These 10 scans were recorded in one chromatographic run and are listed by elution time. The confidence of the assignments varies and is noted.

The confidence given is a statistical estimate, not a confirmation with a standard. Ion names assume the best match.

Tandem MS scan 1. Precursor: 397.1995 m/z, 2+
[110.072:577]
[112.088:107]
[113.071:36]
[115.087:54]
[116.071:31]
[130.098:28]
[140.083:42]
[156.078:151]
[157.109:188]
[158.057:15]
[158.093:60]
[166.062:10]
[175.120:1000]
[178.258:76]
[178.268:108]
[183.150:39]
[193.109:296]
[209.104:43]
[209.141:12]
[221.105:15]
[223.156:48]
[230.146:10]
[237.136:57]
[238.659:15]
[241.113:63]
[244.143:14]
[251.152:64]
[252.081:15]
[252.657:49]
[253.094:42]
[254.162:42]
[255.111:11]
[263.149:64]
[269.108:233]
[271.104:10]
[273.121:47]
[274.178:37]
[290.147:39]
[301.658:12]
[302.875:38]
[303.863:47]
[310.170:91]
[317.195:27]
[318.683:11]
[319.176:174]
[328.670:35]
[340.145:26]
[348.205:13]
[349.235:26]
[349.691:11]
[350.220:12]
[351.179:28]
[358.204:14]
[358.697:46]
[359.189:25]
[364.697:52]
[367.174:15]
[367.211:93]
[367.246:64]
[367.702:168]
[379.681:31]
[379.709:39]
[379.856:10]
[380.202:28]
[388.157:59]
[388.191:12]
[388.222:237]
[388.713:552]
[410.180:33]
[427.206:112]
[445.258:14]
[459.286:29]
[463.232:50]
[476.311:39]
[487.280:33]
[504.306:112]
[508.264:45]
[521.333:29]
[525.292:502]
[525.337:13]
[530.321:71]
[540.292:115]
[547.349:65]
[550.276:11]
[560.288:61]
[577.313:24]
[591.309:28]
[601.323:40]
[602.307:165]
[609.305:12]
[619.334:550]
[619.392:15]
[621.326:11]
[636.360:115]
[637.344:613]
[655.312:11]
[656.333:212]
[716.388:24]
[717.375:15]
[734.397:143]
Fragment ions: immonium H = 110.072; immonium R-NH3 = 112.088; y1-H2O = 157.109; y1-NH3 = 158.093; y1 = 175.120; a2 = 241.113; y5 2+ = 263.149; b2 = 269.108; y3 = 317.195; y6 2+ = 328.670; int. MHA = 340.145; int. HAAA = 351.179; b3-H2O = 388.157; parent-H2O 2+ = 388.191; y5-NH3 = 508.264; y5 = 525.292; y6 = 656.333
Assignment: HMHAAAR, probability 65%

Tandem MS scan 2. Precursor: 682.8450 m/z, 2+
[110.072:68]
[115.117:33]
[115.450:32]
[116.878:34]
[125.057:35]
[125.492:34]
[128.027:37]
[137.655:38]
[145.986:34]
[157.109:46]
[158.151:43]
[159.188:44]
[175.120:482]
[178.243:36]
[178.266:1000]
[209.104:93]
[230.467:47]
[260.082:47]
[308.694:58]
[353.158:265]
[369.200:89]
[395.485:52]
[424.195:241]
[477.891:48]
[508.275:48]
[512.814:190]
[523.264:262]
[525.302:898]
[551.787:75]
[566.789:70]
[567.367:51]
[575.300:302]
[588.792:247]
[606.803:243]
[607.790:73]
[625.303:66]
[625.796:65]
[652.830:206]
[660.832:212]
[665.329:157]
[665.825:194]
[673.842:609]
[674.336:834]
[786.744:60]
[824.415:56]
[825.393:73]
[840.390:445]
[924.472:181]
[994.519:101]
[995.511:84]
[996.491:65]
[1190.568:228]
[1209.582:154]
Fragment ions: immonium H = 110.072; y1-H2O = 157.109; y1 = 175.120; int. HA = 209.104; b3 = 353.158; b4 = 424.195; y4-NH3 = 508.275; b5 = 523.264; y4 = 525.302; y10-NH3 2+ = 566.789; y10 2+ = 575.300; parent-H2O 2+ = 673.842; parent-NH3 2+ = 674.336; y7-H2O = 824.415; y7-NH3 = 825.393; b8 = 840.390; y8-NH3 = 924.472; y9-H2O = 994.519; y9-NH3 = 995.511; b11 = 1190.568
Assignment: SQHAVTTDGHRR, probability 99%

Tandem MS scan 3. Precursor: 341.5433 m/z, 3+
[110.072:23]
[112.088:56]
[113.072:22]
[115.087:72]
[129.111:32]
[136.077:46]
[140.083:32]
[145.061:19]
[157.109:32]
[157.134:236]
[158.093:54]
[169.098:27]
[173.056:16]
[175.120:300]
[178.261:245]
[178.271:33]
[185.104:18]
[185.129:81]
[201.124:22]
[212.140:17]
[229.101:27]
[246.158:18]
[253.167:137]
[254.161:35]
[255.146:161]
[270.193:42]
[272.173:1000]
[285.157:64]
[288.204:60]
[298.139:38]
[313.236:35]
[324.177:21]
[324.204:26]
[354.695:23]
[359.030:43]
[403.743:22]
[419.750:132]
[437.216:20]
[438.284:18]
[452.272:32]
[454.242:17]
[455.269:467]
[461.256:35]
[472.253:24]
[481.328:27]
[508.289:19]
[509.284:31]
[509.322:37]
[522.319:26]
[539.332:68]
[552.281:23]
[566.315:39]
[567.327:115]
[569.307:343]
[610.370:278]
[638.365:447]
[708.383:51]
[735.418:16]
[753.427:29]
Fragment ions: immonium R-NH3 = 112.088; y1-H2O = 157.109; a2 = 157.134; y1-NH3 = 158.093; int. PA = 169.098; y1 = 175.120; b2 = 185.129; y2-H2O = 254.161; y2-NH3 = 255.146; int. LR = 270.193; y2 = 272.173; y5 2+ = 285.157; int. PAE = 298.139; y6-NH3 2+ = 354.695; y7 2+ = 419.750; int. ALRP = 438.284; y4-H2O = 454.242; y8 2+ = 455.269; y4 = 472.253; y5-NH3 = 552.281; y5 = 569.307; y6-NH3 = 708.383
Assignment: IALRPAEPR, probability 99%

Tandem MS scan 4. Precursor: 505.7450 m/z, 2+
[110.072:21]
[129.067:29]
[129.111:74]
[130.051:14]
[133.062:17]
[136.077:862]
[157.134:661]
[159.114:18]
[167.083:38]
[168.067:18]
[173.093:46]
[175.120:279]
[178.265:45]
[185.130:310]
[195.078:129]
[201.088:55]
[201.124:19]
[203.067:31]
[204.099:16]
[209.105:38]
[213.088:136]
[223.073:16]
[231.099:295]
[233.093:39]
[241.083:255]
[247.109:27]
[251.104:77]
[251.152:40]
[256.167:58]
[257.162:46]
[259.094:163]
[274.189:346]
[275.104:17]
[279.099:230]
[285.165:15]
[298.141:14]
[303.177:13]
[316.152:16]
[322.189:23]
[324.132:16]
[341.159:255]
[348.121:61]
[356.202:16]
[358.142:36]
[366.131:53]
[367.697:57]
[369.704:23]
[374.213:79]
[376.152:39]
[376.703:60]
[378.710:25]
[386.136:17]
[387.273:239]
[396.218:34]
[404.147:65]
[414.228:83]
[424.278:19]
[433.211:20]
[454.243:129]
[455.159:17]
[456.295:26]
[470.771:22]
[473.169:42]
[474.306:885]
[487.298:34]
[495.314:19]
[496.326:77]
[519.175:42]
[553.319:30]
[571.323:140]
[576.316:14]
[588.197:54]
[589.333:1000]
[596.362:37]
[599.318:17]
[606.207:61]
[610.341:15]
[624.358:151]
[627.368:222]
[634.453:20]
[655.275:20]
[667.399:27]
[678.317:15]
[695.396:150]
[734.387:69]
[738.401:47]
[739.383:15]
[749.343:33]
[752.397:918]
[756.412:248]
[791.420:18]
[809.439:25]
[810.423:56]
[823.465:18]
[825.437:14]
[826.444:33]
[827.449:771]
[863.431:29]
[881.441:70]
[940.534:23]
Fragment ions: immonium Y = 136.077; y1 = 175.120; int. SI = 201.124; int. DS = 203.067; a2 = 231.099; b2-H2O = 241.083; int. YD-CO = 251.104; y2-NH3 = 257.162; b2 = 259.094; y2 = 274.189; int. YD = 279.099; int. DSI-H2O = 298.141; int. DSI = 316.152; int. YDS-H2O = 348.121; int. YDS = 366.131; y6-H2O 2+ = 367.697; y6 2+ = 376.703; y3 = 387.273; b3-H2O = 404.147; y4-H2O = 456.295; y4 = 474.306; b4-H2O = 519.175; y5-H2O = 571.323; y5 = 589.333; b5-H2O = 606.207; y6-H2O = 734.387; y6 = 752.397; y7-H2O = 863.431; y7 = 881.441
Assignment: EEYDSIVR, probability 99%

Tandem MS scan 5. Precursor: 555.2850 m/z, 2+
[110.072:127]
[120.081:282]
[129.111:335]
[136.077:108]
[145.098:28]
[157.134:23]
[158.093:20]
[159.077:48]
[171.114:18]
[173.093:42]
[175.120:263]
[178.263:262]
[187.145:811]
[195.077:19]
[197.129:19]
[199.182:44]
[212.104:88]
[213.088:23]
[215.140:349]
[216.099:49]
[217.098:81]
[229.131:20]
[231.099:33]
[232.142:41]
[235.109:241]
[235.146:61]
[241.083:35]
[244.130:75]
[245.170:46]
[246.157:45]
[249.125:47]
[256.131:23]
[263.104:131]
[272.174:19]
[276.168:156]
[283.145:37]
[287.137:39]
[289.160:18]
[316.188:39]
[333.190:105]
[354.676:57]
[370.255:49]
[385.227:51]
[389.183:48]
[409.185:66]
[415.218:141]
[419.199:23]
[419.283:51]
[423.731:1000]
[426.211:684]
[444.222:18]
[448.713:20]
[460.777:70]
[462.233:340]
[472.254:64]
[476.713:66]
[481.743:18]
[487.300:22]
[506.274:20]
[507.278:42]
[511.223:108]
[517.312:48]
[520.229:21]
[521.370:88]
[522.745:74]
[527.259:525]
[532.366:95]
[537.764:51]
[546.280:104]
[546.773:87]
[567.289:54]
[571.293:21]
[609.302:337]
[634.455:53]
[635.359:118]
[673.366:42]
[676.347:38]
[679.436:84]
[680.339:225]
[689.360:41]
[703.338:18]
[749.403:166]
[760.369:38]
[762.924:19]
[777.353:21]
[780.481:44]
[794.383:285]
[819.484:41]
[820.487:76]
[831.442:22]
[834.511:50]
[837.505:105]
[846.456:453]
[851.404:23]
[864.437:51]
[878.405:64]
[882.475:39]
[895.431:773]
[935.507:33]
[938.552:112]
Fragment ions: immonium F = 120.081; y1-NH3 = 158.093; y1 = 175.120; a2 = 187.145; b2-H2O = 197.129; b2 = 215.140; y2 = 232.142; int. TNA = 287.137; b3 = 316.188; y3 = 333.190; y7-NH3 2+ = 389.183; y4-H2O = 444.222; y4 = 462.233; parent-H2O 2+ = 546.280; parent-NH3 2+ = 546.773; y5 = 609.302; y6 = 680.339; y7-NH3 = 777.353; y7 = 794.383; y8-NH3 = 878.405; y8 = 895.431
Assignment: TLTNAFETGR, probability 99%

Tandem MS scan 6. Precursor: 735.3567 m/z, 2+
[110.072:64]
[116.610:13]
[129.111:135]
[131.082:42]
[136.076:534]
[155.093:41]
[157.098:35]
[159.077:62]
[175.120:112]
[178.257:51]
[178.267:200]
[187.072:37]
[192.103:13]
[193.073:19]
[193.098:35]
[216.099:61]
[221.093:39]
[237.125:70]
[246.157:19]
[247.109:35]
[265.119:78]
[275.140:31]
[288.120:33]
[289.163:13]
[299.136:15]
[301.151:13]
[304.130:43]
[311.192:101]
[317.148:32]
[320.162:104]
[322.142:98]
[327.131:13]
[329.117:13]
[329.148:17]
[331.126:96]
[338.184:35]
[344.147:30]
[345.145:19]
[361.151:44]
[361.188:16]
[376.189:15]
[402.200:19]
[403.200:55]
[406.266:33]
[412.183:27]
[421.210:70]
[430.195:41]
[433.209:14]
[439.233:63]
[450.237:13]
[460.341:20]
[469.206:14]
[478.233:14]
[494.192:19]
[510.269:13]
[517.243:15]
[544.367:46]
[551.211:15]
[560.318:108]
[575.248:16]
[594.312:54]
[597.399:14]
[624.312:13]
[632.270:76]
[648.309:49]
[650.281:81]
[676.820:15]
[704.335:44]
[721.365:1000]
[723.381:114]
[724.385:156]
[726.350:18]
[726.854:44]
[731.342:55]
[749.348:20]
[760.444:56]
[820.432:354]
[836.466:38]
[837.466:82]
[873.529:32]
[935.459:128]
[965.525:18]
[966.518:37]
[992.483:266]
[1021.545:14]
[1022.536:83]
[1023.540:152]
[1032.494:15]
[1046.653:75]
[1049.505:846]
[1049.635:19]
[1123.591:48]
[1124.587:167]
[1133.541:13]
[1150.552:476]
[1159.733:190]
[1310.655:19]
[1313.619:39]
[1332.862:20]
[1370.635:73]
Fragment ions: int. TG-CO = 131.082; immonium Y = 136.076; b2 = 157.098; int. TG = 159.077; y1 = 175.120; int. GY-CO = 193.098; int. TGG = 216.099; int. GY = 221.093; int. YT-CO = 237.125; int. YT-H2O = 247.109; int. YT = 265.119; int. GYT-H2O = 304.130; b3 = 320.162; int. GYT = 322.142; int. GGDV = 329.148; int. TGGD = 331.126; y2 = 338.184; b4-H2O = 403.200; b4 = 421.210; y3 = 439.233; a5 = 450.237; b5 = 478.233; y4 = 510.269; b6-H2O = 517.243; y5 = 624.312; b7-H2O = 632.270; y12-H2O 2+ = 648.309; b7 = 650.281; y13-H2O 2+ = 676.820; y6-NH3 = 704.335; y6 = 721.365; parent-H2O 2+ = 726.350; b8-H2O = 731.342; b8 = 749.348; y7 = 820.432; y8 = 935.459; y9 = 992.483; y10 = 1049.505; y11 = 1150.552; y12 = 1313.619; y13 = 1370.635
Assignment: VGYTGGDVPNATYR, probability 99%

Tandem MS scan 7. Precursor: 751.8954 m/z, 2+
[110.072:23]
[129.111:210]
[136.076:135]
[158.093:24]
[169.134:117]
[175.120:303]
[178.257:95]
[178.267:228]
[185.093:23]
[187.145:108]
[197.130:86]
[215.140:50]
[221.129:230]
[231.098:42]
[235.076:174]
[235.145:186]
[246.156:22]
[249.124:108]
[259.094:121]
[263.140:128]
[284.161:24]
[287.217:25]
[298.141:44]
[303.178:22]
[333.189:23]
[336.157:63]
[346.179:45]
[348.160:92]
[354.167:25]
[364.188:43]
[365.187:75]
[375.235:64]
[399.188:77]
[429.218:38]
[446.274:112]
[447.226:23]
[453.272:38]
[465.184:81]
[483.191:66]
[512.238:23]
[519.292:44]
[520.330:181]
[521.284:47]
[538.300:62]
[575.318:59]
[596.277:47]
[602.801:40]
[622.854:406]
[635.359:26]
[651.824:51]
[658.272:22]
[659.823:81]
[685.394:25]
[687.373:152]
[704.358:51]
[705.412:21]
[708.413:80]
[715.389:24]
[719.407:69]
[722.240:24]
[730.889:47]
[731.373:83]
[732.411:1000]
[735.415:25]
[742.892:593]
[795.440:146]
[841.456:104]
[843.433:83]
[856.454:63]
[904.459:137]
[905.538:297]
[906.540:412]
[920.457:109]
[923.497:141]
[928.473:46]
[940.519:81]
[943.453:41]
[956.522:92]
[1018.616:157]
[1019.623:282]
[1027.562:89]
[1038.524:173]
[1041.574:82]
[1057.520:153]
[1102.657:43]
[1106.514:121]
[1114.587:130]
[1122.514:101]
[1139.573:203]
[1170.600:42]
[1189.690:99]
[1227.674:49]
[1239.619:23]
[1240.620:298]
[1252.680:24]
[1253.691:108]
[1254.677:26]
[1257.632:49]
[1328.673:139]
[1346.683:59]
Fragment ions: y1-NH3 = 158.093; y1 = 175.120; a2 = 231.098; y2 = 246.156; b2 = 259.094; y3 = 333.189; b3-H2O = 354.167; y4 = 446.274; b5-H2O = 512.238; y5 = 575.318; y11 2+ = 622.854; y12 2+ = 687.373; y6 = 704.358; parent-H2O 2+ = 742.892; y7-NH3 = 843.433; b8 = 928.473; y8-NH3 = 956.522; y9-NH3 = 1027.562; b9 = 1057.520; y10-NH3 = 1114.587; b10 = 1170.600; y11-NH3 = 1227.674; b11-H2O = 1239.619; b11-NH3 = 1240.620; b11 = 1257.632; b12 = 1328.673
Assignment: EELSALREELSAR, probability 99%

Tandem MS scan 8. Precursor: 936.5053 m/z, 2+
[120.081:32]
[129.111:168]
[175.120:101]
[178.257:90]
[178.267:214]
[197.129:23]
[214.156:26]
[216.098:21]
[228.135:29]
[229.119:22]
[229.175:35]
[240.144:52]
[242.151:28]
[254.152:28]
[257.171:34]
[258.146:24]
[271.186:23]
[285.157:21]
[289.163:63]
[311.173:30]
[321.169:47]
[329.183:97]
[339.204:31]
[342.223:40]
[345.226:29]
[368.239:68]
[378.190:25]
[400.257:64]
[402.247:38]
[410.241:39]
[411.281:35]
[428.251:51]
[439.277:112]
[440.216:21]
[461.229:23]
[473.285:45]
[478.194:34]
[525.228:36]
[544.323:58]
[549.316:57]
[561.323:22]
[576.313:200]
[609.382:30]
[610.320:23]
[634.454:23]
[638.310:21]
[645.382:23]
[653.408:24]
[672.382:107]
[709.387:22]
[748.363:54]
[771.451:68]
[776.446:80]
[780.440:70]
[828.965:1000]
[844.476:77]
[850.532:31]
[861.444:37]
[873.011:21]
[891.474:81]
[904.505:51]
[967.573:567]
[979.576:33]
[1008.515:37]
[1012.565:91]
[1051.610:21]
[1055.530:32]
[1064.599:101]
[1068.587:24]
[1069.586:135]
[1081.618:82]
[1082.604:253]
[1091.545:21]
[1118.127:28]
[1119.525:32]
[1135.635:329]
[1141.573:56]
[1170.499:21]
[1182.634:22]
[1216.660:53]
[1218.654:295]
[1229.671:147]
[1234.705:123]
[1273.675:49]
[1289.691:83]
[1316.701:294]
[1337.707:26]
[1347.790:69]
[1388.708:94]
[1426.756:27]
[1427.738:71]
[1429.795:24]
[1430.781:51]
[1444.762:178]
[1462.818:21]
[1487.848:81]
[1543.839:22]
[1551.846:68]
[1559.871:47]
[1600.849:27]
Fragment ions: immonium F = 120.081; y1 = 175.120; b3-H2O = 254.152; int. SLG = 258.146; int. GVQ = 285.157; y2 = 289.163; b4-H2O = 311.173; b4 = 329.183; a5 = 400.257; y3 = 402.247; b5-H2O = 410.241; b5 = 428.251; y4 = 473.285; int. QSFD = 478.194; y5 = 544.323; y6 = 672.382; y7 = 771.451; y9 = 967.573; y10-H2O = 1064.599; y10 = 1082.604; y11 = 1229.671; y12 = 1316.701; y13-H2O = 1426.756; y13-NH3 = 1427.738; y13 = 1444.762; y14 = 1543.839; y15 = 1600.849
Assignment: ASLGVQSFDPVVQAAINR, probability 99%

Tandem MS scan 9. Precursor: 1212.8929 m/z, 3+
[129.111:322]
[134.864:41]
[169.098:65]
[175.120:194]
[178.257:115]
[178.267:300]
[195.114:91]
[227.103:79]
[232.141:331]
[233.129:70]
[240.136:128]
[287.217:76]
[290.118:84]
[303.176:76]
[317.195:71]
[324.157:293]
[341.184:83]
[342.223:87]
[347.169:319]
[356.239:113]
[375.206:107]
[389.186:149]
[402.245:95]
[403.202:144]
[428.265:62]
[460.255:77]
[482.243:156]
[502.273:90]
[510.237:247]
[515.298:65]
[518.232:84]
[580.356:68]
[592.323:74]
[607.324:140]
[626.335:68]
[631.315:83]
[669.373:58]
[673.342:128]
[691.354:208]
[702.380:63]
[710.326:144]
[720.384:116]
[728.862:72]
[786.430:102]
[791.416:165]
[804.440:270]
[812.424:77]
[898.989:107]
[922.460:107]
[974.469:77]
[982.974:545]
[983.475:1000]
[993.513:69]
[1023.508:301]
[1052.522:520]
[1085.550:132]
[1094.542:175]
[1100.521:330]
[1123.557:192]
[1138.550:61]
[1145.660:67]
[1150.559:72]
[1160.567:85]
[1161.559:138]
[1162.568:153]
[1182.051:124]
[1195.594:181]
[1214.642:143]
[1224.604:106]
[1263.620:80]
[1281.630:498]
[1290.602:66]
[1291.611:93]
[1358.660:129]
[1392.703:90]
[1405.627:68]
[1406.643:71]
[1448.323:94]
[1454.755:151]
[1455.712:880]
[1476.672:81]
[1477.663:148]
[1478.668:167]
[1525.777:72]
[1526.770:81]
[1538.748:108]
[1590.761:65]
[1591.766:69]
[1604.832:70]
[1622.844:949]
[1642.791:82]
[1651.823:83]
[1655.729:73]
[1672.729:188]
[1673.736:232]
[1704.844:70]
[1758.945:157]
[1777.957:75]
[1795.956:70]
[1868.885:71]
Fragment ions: y1 = 175.120; y3 = 317.195; int. EPP = 324.157; int. PPEW = 510.237; y5 = 592.323; int. PHAEFQ = 710.326; y6 = 720.384; y7 = 791.416; y8 = 922.460; y17-NH3 2+ = 974.469; y17 2+ = 982.974; y17 2+ isotope = 983.475; y9 = 1023.508; y10 = 1094.542; b10 = 1100.521; y11 = 1195.594; y12 = 1358.660; y25 2+ = 1406.643; y13 = 1455.712; b16 = 1672.729; b16 isotope = 1673.736
Assignment: AYGVPHAEFQPDGSSEPPEWPYTATMAQFQAAR, probability 90%

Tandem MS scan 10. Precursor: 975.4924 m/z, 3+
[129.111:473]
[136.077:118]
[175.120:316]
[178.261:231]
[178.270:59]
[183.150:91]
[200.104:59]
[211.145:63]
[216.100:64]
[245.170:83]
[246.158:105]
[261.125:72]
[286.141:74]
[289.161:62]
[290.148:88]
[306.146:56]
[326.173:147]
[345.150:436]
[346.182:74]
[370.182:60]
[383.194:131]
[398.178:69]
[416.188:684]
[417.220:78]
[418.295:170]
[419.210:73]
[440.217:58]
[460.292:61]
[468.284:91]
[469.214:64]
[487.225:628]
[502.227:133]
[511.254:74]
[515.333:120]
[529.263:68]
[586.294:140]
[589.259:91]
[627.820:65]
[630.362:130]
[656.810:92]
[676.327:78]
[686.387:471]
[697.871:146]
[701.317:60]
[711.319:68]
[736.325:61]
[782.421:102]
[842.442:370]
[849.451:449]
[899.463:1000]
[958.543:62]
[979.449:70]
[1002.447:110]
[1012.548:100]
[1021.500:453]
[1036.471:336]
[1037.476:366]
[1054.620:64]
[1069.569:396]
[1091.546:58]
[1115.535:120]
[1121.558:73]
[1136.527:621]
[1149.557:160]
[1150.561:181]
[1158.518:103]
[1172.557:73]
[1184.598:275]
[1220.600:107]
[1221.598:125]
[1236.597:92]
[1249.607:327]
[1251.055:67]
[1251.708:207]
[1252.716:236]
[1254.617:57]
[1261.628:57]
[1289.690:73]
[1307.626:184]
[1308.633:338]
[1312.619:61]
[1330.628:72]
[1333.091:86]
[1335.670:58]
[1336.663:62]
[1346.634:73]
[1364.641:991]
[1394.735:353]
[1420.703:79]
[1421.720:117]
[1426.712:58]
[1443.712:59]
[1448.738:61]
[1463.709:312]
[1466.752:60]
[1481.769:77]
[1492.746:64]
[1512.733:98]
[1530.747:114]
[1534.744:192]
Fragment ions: immonium Y = 136.077; y1 = 175.120; b3 = 200.104; int. GGT = 216.100; int. LDG = 286.141; int. AAY = 306.146; int. PLD = 326.173; int. PLDG = 383.194; y4 = 515.333; y5 = 630.362; b14-H2O 2+ = 656.810; y13 2+ = 697.871; y7 = 842.442; y8 = 899.463; b10 = 1002.447; y9 = 1012.548; y10 = 1069.569; b11 = 1115.535; b12 = 1172.557; y11 = 1184.598; b14-H2O = 1312.619; b14 = 1330.628; y13 = 1394.735; b15 = 1443.712; b16-CH4SO = 1466.752; y14 = 1481.769; b16-H2O = 1512.733; b16 = 1530.747
Assignment: AGAM[Oxidation]NAAYHVLGGTLSPLDGIGPDDLNIR, probability 99%

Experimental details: Sample source (organism): Rhizobium etli CFN 42. Cells lysed in urea/CHAPS, reduced, alkylated with IAA, ethanol-precipitated, lysines chemically acetylated, trypsin-digested, SDC removed; nano-LC-MS/MS on Orbitrap, MaxQuant label-free identification. Experimental condition: strain: CFN42; material: bacteroids from root nodules; setting: symbiosis with Phaseolus vulgaris; time: 18 days post-inoculation. The protein sample was treated with trypsin for digestion. Mass spectrometer LTQ, fragmentation HCD.